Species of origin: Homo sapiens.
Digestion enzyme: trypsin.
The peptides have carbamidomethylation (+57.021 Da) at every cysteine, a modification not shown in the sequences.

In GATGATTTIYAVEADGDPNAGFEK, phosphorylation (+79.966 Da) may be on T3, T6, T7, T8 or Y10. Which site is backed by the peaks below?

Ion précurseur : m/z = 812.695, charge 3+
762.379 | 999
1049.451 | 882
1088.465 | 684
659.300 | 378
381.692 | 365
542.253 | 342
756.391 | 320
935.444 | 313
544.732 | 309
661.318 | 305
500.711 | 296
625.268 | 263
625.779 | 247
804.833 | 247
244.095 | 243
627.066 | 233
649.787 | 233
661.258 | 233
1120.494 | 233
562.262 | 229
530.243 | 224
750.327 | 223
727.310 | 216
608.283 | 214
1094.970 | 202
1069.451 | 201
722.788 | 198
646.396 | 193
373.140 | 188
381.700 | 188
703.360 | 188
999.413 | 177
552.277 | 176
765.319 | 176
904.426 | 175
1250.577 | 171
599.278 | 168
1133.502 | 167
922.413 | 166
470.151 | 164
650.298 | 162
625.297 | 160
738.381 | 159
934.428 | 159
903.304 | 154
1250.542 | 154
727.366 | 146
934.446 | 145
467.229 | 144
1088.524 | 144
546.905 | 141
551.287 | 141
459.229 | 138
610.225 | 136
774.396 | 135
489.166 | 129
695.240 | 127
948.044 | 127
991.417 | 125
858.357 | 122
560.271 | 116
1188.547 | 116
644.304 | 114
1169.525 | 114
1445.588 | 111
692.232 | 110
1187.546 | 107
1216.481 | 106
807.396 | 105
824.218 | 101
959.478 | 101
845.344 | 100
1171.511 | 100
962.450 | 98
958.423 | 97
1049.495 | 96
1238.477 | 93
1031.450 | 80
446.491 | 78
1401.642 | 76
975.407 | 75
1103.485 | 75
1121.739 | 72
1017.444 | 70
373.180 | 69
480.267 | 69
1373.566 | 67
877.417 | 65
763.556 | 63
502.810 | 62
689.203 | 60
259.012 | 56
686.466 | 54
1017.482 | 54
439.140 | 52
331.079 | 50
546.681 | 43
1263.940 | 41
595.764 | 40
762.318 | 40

The ion evidence from b(8) at 661.318 and b(9) at 774.396 matches a modified Y10 and not a modification on T8. The site that agrees with b(7) at 560.271, b(8) at 661.318 and b(9) at 774.396 is Y10 and not T7. On the basis of b(7) at 560.271, b(8) at 661.318 and b(9) at 774.396, the site that fits is Y10, not T6. It sits on Y10: GATGATTTIY[+79.9663]AVEADGDPNAGFEK.

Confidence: 0.99
Fragment matches: [(244.095, "int(ADG)"), (373.180, "y(7)-NH3^2+"), (381.692, "y(7)^2+"), (542.253, "b(7)-H2O"), (551.287, "y(5)"), (560.271, "b(7)"), (625.268, "y(12)^2+"), (661.318, "b(8)"), (756.391, "b(9)-H2O"), (762.379, "y(7)"), (774.396, "b(9)"), (877.417, "y(8)"), (934.428, "y(9)"), (999.413, "b(10)-H2O"), (1017.444, "b(10)"), (1031.450, "y(10)-H2O"), (1049.451, "y(10)"), (1088.465, "b(11)"), (1094.970, "y(21)-H2O^2+"), (1103.485, "y(11)-NH3"), (1120.494, "y(11)"), (1169.525, "b(12)-H2O"), (1187.546, "b(12)"), (1188.547, "b(12) 13C"), (1401.642, "y(14)-H2O")]